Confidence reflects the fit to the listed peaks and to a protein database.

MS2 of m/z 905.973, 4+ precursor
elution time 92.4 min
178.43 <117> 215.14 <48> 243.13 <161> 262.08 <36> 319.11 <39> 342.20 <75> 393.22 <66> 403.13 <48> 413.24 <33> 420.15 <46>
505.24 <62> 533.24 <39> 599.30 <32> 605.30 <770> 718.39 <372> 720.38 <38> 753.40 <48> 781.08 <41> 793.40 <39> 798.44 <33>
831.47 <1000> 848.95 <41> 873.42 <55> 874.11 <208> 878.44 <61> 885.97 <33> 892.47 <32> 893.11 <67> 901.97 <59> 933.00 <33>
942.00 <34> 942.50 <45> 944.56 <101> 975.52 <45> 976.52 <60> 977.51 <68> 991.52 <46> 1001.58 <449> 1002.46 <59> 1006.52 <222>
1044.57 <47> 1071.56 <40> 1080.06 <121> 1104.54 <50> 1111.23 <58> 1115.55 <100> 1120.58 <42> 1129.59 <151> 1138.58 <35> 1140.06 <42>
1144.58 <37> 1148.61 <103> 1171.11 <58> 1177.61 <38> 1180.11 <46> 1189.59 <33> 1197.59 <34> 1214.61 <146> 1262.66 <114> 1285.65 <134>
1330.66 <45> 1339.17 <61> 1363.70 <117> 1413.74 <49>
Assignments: 393.22 -> y3 +FAR, 605.30 -> y5 +PD, 718.39 -> y6 +I, 831.47 -> y7 +I, 944.56 -> y8 +I, 1001.58 -> y9 +G, 1148.61 -> y10 +M[Oxidation], 1262.66 -> y11 +N, 1363.70 -> y12 +T, 243.13 -> b2 +LE, 342.20 -> b3 +V, 413.24 -> b4 +A, 873.42 -> b8, 1002.46 -> b9 +E, 1115.55 -> b10 +L, 1214.61 -> b11 +V, 1285.65 -> b12 +A, 1413.74 -> b13 +K, 848.95 -> b16^2 +PSV, 892.47 -> b17^2 +S, 942.00 -> b18^2 +V, 1006.52 -> b19^2 +E, 1080.06 -> b20^2 +F, 1129.59 -> b21^2 +V, 1180.11 -> b22^2 +T, 1339.17 -> b25^2 +NM[Oxidation]G, 1197.59 -> b11-17, 933.00 -> b18-18^2, 1120.58 -> b21-18^2, 1171.11 -> b22-18^2, 1330.66 -> b25-17^2, 215.14 -> a2, 262.08 -> int NM[Oxidation], 319.11 -> int NM[Oxidation]G, 420.15 -> int TNM[Oxidation]G, 599.30 -> int PSVSVE, 942.50 -> b18^2 iso1
Rank 1: LEVANM[Oxidation]QAELVAKPSVSVEFVTNM[Oxidation]GIIIPDFAR
Confidence: confident, 99%
PTMs: oxidation on M6 and oxidation on M24; Molecular formula: C161H262N40O50S2; Calculated mass: 3619.8630 Da; Intensity explained: 77%; Bonds covered: 23 of 32; Protein: Apolipoprotein B-100 (APOB, P04114); Location: 864-896; Organism: Homo sapiens; Neutral mass: 3619.863 Da; Residues the ladder does not order: L1-E2, N5-A8, P14-V16, P29-D30, F31-R33

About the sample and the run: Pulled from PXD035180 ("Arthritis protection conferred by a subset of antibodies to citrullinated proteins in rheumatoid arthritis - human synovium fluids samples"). The sample comes from Homo sapiens. The sample: material: synovial fluid, immunoprecipitated; clinical group: rheumatoid arthritis. Proteins were digested with trypsin. Instrument and fragmentation method: Orbitrap Fusion Lumos, HCD.